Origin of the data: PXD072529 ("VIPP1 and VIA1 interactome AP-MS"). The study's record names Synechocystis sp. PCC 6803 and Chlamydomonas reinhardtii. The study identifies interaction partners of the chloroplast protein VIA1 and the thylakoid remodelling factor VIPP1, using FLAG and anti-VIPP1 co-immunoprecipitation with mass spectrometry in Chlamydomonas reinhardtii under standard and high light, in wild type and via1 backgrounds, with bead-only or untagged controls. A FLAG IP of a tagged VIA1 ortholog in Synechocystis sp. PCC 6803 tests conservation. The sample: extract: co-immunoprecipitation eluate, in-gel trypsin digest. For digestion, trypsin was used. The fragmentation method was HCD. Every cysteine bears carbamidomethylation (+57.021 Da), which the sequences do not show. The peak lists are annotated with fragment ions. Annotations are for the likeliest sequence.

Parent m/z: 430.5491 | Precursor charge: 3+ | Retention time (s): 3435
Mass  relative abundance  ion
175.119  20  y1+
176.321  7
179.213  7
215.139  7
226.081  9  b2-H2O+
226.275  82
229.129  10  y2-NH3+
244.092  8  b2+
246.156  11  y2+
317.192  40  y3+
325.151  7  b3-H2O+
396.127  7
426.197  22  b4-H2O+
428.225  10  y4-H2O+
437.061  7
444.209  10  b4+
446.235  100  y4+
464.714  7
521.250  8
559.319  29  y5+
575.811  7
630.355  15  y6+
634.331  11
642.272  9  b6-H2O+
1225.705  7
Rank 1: ENVTSEALEAAR
Conf.: 99%
Not ruled out: none close
Modifications: none
Precursor error: -0.3 ppm
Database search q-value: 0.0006
Source protein: Uncharacterized protein (CHLRE_09g388200v5, A8IZK3)
Position in protein: 58-69
Species: Chlamydomonas reinhardtii
Order taken from the database: E1-N2, V3-T4, S5-E6